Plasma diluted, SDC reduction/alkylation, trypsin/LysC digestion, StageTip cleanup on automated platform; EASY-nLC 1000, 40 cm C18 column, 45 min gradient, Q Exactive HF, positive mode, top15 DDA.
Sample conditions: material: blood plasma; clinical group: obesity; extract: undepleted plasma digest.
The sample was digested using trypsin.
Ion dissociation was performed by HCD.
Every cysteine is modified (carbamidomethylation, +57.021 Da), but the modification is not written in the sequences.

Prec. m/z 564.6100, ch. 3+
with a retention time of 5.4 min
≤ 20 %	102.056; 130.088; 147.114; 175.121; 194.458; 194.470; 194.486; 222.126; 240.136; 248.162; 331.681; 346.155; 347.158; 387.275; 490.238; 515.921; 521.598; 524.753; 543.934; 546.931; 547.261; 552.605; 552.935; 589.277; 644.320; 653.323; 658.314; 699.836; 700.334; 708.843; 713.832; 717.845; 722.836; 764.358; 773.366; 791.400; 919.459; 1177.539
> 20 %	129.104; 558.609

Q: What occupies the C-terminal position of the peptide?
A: That is lysine (K).

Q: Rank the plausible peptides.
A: EKEKEEQEERETK
Assignment confidence: 0.99

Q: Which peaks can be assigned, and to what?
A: a1 at 102.056, y1-H2O at 129.104, y1-NH3 at 130.088, y1 at 147.114, b2-H2O at 240.136, y2 at 248.162, y5^2+ at 331.681, y12^3+ at 521.598, y8^2+ at 524.753, precursor-H2O^3+ at 558.609, y9^2+ at 589.277, b5 at 644.320, y10^2+ at 653.323, b10^2+ at 658.314, y11-H2O^2+ at 708.843, b11-H2O^2+ at 713.832, y11^2+ at 717.845, b11^2+ at 722.836, b12-H2O^2+ at 764.358, b6 at 773.366, y6 at 791.400, y7 at 919.459, y9 at 1177.539